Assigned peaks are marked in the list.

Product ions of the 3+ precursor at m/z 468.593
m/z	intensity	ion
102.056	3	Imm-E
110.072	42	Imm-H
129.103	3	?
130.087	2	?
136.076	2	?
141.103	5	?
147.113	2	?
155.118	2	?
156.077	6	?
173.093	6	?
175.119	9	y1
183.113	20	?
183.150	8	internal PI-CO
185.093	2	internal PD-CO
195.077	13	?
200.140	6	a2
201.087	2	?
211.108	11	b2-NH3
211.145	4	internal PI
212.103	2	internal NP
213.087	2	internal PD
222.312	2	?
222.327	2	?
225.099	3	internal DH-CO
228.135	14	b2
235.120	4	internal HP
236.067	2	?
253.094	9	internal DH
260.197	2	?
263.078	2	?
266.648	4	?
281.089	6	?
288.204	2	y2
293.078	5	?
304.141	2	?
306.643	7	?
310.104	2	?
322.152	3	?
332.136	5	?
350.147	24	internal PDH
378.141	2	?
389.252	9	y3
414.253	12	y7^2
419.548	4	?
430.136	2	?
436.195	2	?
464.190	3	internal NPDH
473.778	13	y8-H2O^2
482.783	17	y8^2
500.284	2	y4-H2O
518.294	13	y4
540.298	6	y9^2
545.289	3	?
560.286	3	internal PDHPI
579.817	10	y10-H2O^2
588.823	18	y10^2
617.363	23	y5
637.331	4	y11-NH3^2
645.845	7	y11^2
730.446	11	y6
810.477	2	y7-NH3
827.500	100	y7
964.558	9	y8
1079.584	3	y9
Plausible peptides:
1. INPDHPIVETLR	confident, 99%
Backbone bonds with an ion: 11 of 11

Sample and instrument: The biological source of the sample is Homo sapiens. Recorded for this sample: material: bladder tissue; method: LC-MS/MS, Q Exactive HF. The spectra were recorded with HCD fragmentation.